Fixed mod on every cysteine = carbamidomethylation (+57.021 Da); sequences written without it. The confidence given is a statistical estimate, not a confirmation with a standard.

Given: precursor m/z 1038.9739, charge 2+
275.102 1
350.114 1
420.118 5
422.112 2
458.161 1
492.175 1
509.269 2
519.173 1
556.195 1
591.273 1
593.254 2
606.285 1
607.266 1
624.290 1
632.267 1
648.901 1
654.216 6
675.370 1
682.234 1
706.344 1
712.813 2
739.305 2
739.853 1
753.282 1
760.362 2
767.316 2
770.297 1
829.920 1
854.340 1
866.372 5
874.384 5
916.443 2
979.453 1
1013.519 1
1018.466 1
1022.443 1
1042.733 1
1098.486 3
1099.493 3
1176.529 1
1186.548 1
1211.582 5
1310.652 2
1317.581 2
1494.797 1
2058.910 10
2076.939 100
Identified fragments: b4 = 420.118, y11++ = 606.285, b6 = 654.216, a7 = 739.305, y7 = 760.362, b7 = 767.316, b8 = 866.372, y8 = 874.384, b9 = 979.453, y10 = 1098.486, y10 M+1 = 1099.493, y11 = 1211.582, y12 = 1310.652, b12 = 1317.581, precursor = 2076.939
Proposed sequence: CSGDYAIVISHNPDNGTTR
Probability: 0.90
Other candidates: none found
Modifications: only the fixed ones
Elemental formula: C85H133N27O32S
Calculated mass: 2075.9331 Da
Explained intensity: 74%
Backbone bonds with an ion: 7 of 18
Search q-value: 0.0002
Order not shown by the fragments: C1-D4, Y5-A6, S10-H11, P13-R19

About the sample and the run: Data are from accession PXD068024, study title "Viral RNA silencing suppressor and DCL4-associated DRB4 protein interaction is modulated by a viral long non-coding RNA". Taxon: Nicotiana benthamiana. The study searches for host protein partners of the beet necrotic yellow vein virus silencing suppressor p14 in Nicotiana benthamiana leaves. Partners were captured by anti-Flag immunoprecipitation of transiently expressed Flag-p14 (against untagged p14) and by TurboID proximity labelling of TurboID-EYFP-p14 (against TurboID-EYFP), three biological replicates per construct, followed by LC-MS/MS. Recorded for this sample: material: leaf; treatment: TurboID-EYFP-p14 (bait); extract: streptavidin enrichment of biotinylated proteins; dose: 200 µM biotin; time: 40 h post-infiltration plus 6 h biotin; method: timsTOF Pro 2, DDA. Digested with trypsin.